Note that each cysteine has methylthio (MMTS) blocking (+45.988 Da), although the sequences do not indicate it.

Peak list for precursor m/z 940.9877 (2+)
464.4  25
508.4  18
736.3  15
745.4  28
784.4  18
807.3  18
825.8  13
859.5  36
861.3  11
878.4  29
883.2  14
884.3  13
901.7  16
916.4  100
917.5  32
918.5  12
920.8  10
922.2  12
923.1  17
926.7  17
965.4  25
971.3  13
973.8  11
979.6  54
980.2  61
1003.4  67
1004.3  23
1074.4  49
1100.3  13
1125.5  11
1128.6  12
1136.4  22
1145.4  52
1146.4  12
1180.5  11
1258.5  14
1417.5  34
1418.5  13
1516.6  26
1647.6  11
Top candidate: YAMVSAIAASGNPAIVMSK, 0.99
PTMs: none
Chemical formula: C82H137N21O25S2
Theoretical neutral mass: 1879.9536 Da
Explained intensity: 62%
Protein match: Large ribosomal subunit protein uL4 C-terminal domain-containing protein (BEMITA_LOCUS12542, A0A9P0C6V3)
Neutral mass: 1879.961 Da
Annotation:
464.4  25 <y4>
508.4  18 <unassigned>
736.3  15 <b7>
745.4  28 <y7>
784.4  18 <unassigned>
807.3  18 <b8>
825.8  13 <unassigned>
859.5  36 <y8>
861.3  11 <unassigned>
878.4  29 <b9>
883.2  14 <unassigned>
884.3  13 <unassigned>
901.7  16 <unassigned>
916.4  100 <y9>
917.5  32 <y9 isotope>
918.5  12 <unassigned>
920.8  10 <unassigned>
922.2  12 <unassigned>
923.1  17 <unassigned>
926.7  17 <unassigned>
965.4  25 <b10>
971.3  13 <unassigned>
973.8  11 <unassigned>
979.6  54 <unassigned>
980.2  61 <unassigned>
1003.4  67 <y10>
1004.3  23 <unassigned>
1074.4  49 <y11>
1100.3  13 <unassigned>
1125.5  11 <unassigned>
1128.6  12 <unassigned>
1136.4  22 <b12>
1145.4  52 <y12>
1146.4  12 <y12 isotope>
1180.5  11 <unassigned>
1258.5  14 <y13>
1417.5  34 <b15>
1418.5  13 <b15 isotope>
1516.6  26 <b16>
1647.6  11 <b17>

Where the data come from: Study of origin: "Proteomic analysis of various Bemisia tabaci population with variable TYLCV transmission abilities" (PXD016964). organism=Bemisia tabaci. Conditions of this sample: material: whole adult insects; medium: cotton seedlings. The enzyme used for digestion was trypsin. Mass spectrometer: LTQ Orbitrap Velos. MS2 resolution: low (0.5 m/z tolerance).